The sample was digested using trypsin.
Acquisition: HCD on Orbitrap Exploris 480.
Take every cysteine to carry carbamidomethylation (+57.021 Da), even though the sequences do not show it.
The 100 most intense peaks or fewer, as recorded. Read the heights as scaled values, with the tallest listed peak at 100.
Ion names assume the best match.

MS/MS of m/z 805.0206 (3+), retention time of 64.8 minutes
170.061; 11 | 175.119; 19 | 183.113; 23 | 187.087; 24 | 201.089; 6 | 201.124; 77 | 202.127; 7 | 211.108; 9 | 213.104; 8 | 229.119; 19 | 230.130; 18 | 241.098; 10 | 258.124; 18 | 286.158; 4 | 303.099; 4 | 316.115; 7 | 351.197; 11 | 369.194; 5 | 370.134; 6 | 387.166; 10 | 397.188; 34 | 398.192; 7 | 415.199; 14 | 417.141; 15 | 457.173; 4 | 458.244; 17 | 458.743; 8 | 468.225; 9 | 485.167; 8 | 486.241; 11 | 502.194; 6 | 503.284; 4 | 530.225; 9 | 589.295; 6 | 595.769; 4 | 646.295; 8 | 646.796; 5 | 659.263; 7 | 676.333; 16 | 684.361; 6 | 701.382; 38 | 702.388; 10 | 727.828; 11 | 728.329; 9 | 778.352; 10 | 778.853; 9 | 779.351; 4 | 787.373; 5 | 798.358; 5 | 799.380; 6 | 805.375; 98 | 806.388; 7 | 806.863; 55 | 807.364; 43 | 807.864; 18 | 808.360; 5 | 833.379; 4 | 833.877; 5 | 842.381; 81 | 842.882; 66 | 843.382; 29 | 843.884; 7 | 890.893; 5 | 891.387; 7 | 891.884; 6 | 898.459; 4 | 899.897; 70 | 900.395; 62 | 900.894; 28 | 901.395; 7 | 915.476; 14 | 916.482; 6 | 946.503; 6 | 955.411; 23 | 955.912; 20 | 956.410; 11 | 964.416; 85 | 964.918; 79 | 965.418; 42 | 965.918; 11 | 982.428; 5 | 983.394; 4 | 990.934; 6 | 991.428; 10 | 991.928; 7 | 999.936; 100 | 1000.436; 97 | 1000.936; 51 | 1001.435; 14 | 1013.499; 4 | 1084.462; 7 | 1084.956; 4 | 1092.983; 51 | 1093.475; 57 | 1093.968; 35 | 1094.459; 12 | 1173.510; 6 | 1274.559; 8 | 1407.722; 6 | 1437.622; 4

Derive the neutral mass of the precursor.
In daltons, 2412.040, from (m/z − 1.00728) × 3.

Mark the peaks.
y1 = 175.119 | internal AE = 201.089 | a2 = 201.124 | a2 13C = 202.127 | b2-H2O = 211.108 | b2 = 229.119 | internal WA-CO = 230.130 | internal WA = 258.124 | internal VW = 286.158 | internal AED = 316.115 | y6^2+ = 351.197 | internal WAE = 387.166 | b3-H2O = 397.188 | b3-H2O 13C = 398.192 | b3 = 415.199 | y8^2+ = 458.244 | y8^2+ 13C = 458.743 | b4-H2O = 468.225 | b4 = 486.241 | internal WAED = 502.194 | y10^2+ = 595.769 | y11^2+ = 646.295 | y11^2+ 13C = 646.796 | y6-NH3 = 684.361 | y6 = 701.382 | y6 13C = 702.388 | y12^2+ = 727.828 | y12^2+ 13C = 728.329 | y13^2+ = 778.352 | y13^2+ 13C = 778.853 | y13^2+ 13C2 = 779.351 | y7-NH3 = 799.380 | y14^2+ = 806.863 | y14^2+ 13C = 807.364 | y14^2+ 13C2 = 807.864 | y14^2+ 13C3 = 808.360 | y15-H2O^2+ = 833.379 | y15-H2O^2+ 13C = 833.877 | y15^2+ = 842.381 | y15^2+ 13C = 842.882 | y15^2+ 13C2 = 843.382 | y15^2+ 13C3 = 843.884 | y16-H2O^2+ = 890.893 | y16-NH3^2+ = 891.387 | y16-NH3^2+ 13C = 891.884 | y8-NH3 = 898.459 | y16^2+ = 899.897 | y16^2+ 13C = 900.395 | y16^2+ 13C2 = 900.894 | y16^2+ 13C3 = 901.395 | y8 = 915.476 | y8 13C = 916.482 | y17-H2O^2+ = 955.411 | y17-H2O^2+ 13C = 955.912 | y17-H2O^2+ 13C2 = 956.410 | y17^2+ = 964.416 | y17^2+ 13C = 964.918 | y17^2+ 13C2 = 965.418 | y17^2+ 13C3 = 965.918 | y18-H2O^2+ = 990.934 | y18-NH3^2+ = 991.428 | y18-NH3^2+ 13C = 991.928 | y18^2+ = 999.936 | y18^2+ 13C = 1000.436 | y18^2+ 13C2 = 1000.936 | y18^2+ 13C3 = 1001.435 | y19-NH3^2+ = 1084.462 | y19-NH3^2+ 13C = 1084.956 | y19^2+ = 1092.983 | y19^2+ 13C = 1093.475 | y19^2+ 13C2 = 1093.968 | y10-NH3 = 1173.510 | y11-NH3 = 1274.559 | y12-NH3 = 1437.622

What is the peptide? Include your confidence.
EVWAEDAGTYTCDVDNQAGRR
Estimated confidence: 99%
Other possibilities: none found

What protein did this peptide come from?
Hemolin (692643, Q6R3M0), residues 294 to 314; the same sequence is also encoded elsewhere (other genes: 5).

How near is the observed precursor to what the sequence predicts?
With a calculated m/z of 805.0206, the error comes to 0.0 ppm.

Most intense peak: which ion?
That peak, m/z 999.936, is y18^2+: the last 18 residues (AEDAGTYTCDVDNQAGRR), charge 2+.